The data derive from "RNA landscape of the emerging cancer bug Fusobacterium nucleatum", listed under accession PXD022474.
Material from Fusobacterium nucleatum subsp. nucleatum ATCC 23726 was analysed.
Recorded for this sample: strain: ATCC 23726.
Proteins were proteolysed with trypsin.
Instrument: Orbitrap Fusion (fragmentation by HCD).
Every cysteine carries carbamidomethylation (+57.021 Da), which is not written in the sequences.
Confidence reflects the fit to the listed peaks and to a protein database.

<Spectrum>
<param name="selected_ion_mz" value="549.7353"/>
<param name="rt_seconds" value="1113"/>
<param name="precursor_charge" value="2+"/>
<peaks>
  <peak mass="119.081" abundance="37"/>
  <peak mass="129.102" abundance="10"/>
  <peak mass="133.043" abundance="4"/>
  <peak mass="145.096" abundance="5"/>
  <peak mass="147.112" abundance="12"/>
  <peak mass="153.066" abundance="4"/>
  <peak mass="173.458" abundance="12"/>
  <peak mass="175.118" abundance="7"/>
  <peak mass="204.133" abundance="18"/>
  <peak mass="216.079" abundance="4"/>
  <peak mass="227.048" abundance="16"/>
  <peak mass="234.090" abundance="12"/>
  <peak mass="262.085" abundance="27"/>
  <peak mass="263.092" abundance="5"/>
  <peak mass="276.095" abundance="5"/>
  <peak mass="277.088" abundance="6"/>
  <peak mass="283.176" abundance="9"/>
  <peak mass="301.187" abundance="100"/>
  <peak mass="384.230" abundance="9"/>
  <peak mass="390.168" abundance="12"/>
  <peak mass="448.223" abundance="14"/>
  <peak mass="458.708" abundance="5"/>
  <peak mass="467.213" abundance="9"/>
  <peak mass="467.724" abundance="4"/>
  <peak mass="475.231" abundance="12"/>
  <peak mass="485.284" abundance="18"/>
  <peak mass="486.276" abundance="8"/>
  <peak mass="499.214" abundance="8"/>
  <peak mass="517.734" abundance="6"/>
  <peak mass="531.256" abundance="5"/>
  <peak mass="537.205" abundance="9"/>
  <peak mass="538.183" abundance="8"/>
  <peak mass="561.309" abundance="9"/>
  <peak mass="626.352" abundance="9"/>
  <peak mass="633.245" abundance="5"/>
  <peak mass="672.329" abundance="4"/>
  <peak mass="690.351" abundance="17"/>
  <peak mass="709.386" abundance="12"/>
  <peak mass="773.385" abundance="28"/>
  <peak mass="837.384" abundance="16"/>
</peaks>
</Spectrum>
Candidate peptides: {"TCM(ox)ELM(ox)PGK": "99%"}
PTMs: oxidation on M3 and oxidation on M6 | Error: +0.5 ppm | Intensity explained: 66% | Cleavages seen: 8 of 8 | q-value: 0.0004 | From protein: Acetate kinase (ackA, Q8RED7) | Residues: 134-142 | Organism: Fusobacterium nucleatum | Neutral mass: 1097.456 Da | Stretches of unproven order: none
Assigned peaks:
ion	m/z
y1	147.112
y2	204.133
y3	301.187
y4	448.223
y5	561.309
y6	690.351
y7	837.384
y8++	499.214
b2	262.085
y1-H2O	129.102
y3-H2O	283.176
y6-CH4SO	626.352
y6-H2O	672.329
y7-CH4SO	773.385
y8-CH4SO++	467.213
b5-H2O	633.245
a2	234.090
prec-CH4SO++	517.734
internal M(ox)E	277.088
internal M(ox)EL	390.168
internal M(ox)ELM(ox)	537.205
immonium C(cam)	133.043